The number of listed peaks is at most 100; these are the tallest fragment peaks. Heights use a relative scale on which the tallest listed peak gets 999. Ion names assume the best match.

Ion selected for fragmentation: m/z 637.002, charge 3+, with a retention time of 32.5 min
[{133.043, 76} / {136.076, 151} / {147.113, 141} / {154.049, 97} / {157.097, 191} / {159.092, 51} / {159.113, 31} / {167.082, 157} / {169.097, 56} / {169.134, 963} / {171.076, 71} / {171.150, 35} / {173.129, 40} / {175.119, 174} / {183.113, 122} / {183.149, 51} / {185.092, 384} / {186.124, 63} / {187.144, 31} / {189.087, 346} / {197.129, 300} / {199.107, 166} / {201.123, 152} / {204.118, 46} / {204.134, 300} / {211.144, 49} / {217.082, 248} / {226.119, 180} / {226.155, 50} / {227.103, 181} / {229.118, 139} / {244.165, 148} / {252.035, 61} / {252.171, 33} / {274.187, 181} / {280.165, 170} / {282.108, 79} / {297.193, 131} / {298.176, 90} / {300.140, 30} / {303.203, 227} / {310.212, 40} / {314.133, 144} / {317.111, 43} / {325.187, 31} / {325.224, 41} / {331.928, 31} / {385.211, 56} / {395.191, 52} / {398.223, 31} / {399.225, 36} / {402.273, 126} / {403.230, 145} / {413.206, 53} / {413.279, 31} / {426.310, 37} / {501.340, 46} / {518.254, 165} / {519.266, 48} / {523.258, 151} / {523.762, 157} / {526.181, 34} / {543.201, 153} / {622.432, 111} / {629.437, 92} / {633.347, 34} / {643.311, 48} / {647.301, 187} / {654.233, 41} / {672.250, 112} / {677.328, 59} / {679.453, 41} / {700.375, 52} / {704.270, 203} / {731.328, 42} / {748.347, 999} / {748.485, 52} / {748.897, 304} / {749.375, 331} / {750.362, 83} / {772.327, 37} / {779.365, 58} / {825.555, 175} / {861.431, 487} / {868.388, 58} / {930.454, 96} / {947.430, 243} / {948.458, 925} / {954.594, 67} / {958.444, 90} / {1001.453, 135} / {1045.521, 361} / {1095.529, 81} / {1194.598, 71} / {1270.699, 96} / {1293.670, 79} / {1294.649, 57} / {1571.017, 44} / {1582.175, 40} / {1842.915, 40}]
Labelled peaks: y1 147.11, y2 204.13, y3 303.20, y4 402.27, y5 501.34, y6 629.44, y8 825.56, y8²⁺ 413.28, y9 954.59, y12 1270.70, y13²⁺ 700.38, y14²⁺ 748.90, b2 217.08, b3 314.13, b4 413.21, y2-H2O 186.12, b4-H2O 395.19, a2 189.09, a4 385.21
Match: SEPVPESNDEPVKVVVGK (prob. 99%)
Modified residues: none; Cleavages seen: 13 of 17; Order not fixed by the main ion series: S1-E2, S7-D9, P11-V12

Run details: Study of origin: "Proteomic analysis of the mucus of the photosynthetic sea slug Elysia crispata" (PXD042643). Organism: Elysia crispata. The study characterises the protein composition of mucus secreted by the photosynthetic sea slug Elysia crispata. Mucus was collected from laboratory-reared adults as three pooled samples (seven animals each) to assess sampling reproducibility and annotate mucus protein functions. Recorded for this sample: material: mucus; time: adult. Enzyme: trypsin. Tandem mass spectra were obtained on Q Exactive by means of HCD fragmentation.